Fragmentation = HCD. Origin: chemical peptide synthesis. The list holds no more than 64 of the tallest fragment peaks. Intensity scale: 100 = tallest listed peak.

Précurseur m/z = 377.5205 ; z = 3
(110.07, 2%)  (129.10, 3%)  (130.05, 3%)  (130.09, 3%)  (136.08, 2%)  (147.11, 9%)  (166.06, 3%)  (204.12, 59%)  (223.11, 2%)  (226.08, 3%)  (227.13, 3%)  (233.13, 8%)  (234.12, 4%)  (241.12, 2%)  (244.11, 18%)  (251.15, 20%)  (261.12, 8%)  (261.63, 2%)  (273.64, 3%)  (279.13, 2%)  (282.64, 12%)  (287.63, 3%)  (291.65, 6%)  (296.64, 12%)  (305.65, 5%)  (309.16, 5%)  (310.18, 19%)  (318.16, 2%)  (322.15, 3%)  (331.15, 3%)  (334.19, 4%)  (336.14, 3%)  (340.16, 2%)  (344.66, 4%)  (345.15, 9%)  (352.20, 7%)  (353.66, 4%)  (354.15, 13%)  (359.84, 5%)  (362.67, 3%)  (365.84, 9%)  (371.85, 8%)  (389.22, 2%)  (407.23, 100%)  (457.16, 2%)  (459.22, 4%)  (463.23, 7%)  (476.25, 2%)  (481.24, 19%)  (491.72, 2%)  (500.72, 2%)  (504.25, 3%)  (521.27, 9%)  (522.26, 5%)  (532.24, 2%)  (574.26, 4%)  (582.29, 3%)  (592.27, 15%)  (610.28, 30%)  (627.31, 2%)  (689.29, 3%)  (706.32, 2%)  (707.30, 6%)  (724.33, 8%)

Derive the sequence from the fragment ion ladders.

Charge 3+ and m/z 377.5205 put the neutral mass of the precursor at 1129.540 Da.

The y series goes from the C-terminus, and its starting value is water plus a proton (19.018):
y1 147.11: +128.09 = K
y2 310.18: +163.07 = Y
y3 407.23: +97.05 = P
y4 521.27: +114.04 = N
Gap from the last y ion to MH+: 609.28 = an unassigned stretch

With a proton (1.007) as the starting point, the b ladder from the N-terminus reads:
b2 251.15: +250.14 = tentatively H + L/I, order unknown
b3 352.20: +101.05 = T
b4 481.24: +129.04 = E
b5 610.28: +129.04 = E
b6 724.33: +114.05 = N
From the end of the b ladder to the whole peptide (MH+, less water): 388.21 = an unassigned stretch

Sequence with mass gaps: <gap 250.14>TEENPYK.

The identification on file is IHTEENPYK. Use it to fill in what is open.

IH weighs 250.143, for the gap of 250.14.
The peptide's calculated mass is 1129.540 Da.

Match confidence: secure
Explained peaks: immonium H (110.07), y1-H2O (129.10), y1-NH3 (130.09), immonium Y (136.08), y1 (147.11), y3 2+ (204.12), b4 2+ (241.12), b2 (251.15), b5-H2O 2+ (296.64), b5 2+ (305.65), y2 (310.18), b3-H2O (334.19), b3 (352.20), b6-H2O 2+ (353.66), b6-NH3 2+ (354.15), b6 2+ (362.67), p-NH3 3+ (371.85), y3-H2O (389.22), y3 (407.23), b4-H2O (463.23), b4 (481.24), y8-NH3 2+ (500.72), y4-NH3 (504.25), y4 (521.27), a5 (582.29), b5-H2O (592.27), b5 (610.28), b6-H2O (706.32), b6-NH3 (707.30), b6 (724.33)